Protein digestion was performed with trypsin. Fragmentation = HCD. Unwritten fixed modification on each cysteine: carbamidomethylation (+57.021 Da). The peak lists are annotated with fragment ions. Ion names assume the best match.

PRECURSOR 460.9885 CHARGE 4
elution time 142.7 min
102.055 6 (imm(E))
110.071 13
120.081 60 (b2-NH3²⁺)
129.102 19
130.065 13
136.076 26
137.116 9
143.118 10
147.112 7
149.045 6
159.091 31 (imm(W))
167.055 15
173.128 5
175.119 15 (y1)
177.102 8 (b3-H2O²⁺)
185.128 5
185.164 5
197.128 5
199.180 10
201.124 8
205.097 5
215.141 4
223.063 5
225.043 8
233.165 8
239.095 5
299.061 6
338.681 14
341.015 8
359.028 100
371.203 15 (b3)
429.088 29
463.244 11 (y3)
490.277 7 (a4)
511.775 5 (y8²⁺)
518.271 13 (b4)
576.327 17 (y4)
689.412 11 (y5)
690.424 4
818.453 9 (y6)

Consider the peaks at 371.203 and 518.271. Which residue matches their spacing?
The separation is 147.068, consistent with phenylalanine (F) at residue mass 147.068.

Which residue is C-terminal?
The residue is arginine (R).

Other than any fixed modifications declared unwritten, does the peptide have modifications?
No modification to report.

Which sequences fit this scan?
VRDFWDGFEIICKR
Reliability: secure, 99%
Close rivals: none in contention

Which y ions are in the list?
y1, y3, y4, y5, y6 and y8.